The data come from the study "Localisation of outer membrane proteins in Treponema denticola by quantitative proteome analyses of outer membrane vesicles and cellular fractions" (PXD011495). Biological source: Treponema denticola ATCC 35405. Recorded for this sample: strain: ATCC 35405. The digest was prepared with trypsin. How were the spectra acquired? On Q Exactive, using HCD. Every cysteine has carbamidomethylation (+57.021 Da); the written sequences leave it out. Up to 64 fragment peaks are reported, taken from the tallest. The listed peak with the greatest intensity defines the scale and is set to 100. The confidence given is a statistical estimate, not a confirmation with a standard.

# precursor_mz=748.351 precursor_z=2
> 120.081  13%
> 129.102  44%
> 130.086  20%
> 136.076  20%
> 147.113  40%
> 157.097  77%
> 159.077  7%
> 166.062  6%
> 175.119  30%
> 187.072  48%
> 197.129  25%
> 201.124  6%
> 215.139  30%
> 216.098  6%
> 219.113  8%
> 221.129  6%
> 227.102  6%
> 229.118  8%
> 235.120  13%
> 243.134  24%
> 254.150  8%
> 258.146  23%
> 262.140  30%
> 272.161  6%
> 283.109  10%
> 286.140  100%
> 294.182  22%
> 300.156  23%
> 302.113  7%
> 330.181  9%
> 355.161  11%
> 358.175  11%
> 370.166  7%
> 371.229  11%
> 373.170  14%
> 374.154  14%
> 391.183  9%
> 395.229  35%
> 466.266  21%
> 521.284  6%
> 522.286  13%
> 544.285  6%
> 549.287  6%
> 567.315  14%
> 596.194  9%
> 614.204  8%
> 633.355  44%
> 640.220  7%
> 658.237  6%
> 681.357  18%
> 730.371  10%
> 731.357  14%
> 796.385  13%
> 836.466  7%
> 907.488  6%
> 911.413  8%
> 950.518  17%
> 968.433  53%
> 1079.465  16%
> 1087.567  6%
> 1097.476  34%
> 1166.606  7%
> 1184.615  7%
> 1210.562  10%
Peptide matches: {"VGEIEGDDNTATFK": 0.99}
Modifications: none
Bonds covered: 12 of 13
Protein's organism: Treponema denticola
Explained peaks: 286.140 = b3, 157.097 = b2, 968.433 = y9, 187.072 = GE internal, 129.102 = a2, 147.113 = y1, 395.229 = y3, 1097.476 = y10, 215.139 = EI-CO internal, 243.134 = EI internal, 300.156 = GEI internal, 258.146 = a3, 294.182 = y2, 466.266 = y4, 130.086 = y1-NH3, 681.357 = y6, 1079.465 = y10-H2O, 567.315 = y5, 796.385 = y7, 120.081 = F immonium, 1210.562 = y11, 911.413 = y8, 159.077 = GE-CO internal, 216.098 = NT internal